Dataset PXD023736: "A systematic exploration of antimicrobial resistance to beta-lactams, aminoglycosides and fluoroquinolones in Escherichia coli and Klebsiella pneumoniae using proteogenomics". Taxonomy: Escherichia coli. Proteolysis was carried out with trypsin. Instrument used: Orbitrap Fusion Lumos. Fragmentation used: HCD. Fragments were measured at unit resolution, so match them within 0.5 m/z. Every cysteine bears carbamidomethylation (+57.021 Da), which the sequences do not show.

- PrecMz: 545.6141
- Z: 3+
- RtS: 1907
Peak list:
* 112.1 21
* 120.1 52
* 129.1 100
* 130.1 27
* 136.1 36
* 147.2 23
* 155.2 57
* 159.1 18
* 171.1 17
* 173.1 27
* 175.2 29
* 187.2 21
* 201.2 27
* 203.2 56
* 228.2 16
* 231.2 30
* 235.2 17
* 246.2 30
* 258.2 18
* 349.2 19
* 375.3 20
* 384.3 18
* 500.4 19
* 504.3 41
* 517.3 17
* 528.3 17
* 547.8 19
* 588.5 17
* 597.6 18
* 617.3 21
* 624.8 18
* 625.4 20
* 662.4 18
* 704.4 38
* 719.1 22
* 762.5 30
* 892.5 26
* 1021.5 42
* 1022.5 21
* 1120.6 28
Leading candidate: VMGVKVEGMSLEEAR (very high, 99%)
Modifications: none; Chemical formula: C68H119N19O23S2; Calculated mass: 1633.8168 Da; Error: +2.3 ppm; Intensity explained: 39%; Bonds covered: 11 of 14; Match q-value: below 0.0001; Source protein: Lactaldehyde reductase (fucO, P0A9S2); Neutral mass: 1633.820 Da
Fragment assignments:
175.2	y1
203.2	a2
228.2	y2-H2O
231.2	b2
246.2	y2
258.2	b5^2
375.3	y3
504.3	y4
617.3	y5
624.8	y11^2
704.4	y6
892.5	y8
1021.5	y9
1022.5	y9 isotope
1120.6	y10